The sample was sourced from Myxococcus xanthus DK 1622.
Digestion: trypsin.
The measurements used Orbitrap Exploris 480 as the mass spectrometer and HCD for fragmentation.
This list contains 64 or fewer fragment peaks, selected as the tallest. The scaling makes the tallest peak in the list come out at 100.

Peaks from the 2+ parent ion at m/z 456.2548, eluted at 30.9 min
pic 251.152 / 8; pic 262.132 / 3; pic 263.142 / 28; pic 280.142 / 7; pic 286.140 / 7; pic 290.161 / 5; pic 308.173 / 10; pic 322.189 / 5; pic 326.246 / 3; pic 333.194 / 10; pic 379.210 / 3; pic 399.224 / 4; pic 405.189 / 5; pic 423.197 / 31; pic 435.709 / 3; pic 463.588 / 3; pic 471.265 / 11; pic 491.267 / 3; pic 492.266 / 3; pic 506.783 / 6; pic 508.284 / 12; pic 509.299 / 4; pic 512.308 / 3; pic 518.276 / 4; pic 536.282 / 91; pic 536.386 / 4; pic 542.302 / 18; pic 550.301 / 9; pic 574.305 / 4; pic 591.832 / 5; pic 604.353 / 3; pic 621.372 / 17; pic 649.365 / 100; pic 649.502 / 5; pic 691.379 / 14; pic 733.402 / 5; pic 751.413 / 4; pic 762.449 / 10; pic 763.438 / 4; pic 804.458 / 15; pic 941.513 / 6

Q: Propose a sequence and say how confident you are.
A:
1. HAVDILLM (very strong, 99%)

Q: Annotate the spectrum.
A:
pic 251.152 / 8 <n/a>; pic 262.132 / 3 <n/a>; pic 263.142 / 28 <y2>; pic 280.142 / 7 <n/a>; pic 286.140 / 7 <int(AVD)>; pic 290.161 / 5 <b3-H2O>; pic 308.173 / 10 <b3>; pic 322.189 / 5 <n/a>; pic 326.246 / 3 <n/a>; pic 333.194 / 10 <n/a>; pic 379.210 / 3 <n/a>; pic 399.224 / 4 <int(AVDI)>; pic 405.189 / 5 <b4-H2O>; pic 423.197 / 31 <b4>; pic 435.709 / 3 <n/a>; pic 463.588 / 3 <n/a>; pic 471.265 / 11 <n/a>; pic 491.267 / 3 <n/a>; pic 492.266 / 3 <n/a>; pic 506.783 / 6 <n/a>; pic 508.284 / 12 <a5>; pic 509.299 / 4 <n/a>; pic 512.308 / 3 <n/a>; pic 518.276 / 4 <b5-H2O>; pic 536.282 / 91 <b5>; pic 536.386 / 4 <n/a>; pic 542.302 / 18 <n/a>; pic 550.301 / 9 <n/a>; pic 574.305 / 4 <n/a>; pic 591.832 / 5 <n/a>; pic 604.353 / 3 <n/a>; pic 621.372 / 17 <a6>; pic 649.365 / 100 <b6>; pic 649.502 / 5 <n/a>; pic 691.379 / 14 <n/a>; pic 733.402 / 5 <n/a>; pic 751.413 / 4 <n/a>; pic 762.449 / 10 <b7>; pic 763.438 / 4 <n/a>; pic 804.458 / 15 <n/a>; pic 941.513 / 6 <n/a>